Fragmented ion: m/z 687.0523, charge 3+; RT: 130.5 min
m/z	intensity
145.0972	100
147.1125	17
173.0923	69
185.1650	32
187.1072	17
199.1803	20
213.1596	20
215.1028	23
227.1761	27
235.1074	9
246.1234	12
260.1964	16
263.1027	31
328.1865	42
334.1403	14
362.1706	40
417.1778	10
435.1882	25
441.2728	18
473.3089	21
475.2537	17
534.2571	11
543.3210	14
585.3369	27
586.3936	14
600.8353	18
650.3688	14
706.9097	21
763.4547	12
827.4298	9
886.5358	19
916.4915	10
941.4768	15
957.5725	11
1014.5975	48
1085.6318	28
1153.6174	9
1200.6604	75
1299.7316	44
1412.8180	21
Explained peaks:
147.1125  y(1) +K
260.1964  y(2) +I
473.3089  y(4) +NV
586.3936  y(5) +I
886.5358  y(7) +NK(+58.01)
957.5725  y(8) +A
1014.5975  y(9) +G
1085.6318  y(10) +A
543.3210  y(10)^2
1200.6604  y(11) +D
600.8353  y(11)^2
1299.7316  y(12) +V
650.3688  y(12)^2
1412.8180  y(13) +L
706.9097  y(13)^2
763.4547  y(14)^2 +I
173.0923  b(2) +TA
435.1882  b(4) +FD
534.2571  b(5) +V
417.1778  b(4)-H2O
145.0972  a(2)
185.1650  VI-CO internal
187.1072  DV-CO internal
199.1803  IL-CO internal
213.1596  VI internal
215.1028  DV internal
227.1761  IL internal
235.1074  FD-CO internal
263.1027  FD internal
328.1865  DVI internal
334.1403  AFD internal
362.1706  FDV internal
441.2728  DVIL internal
475.2537  FDVI internal
Sequence: TAFDVILVDAGANK(+58.01)INVIK (prob. 75%)

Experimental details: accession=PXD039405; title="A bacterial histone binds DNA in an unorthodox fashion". Experimental condition: organism: Bdellovibrio bacteriovorus; material: cells; extract: whole cell extract; method: Q Exactive, HCD, 120 min gradient. Proteins were subjected to digestion with trypsin. For these spectra the fragmentation method was HCD.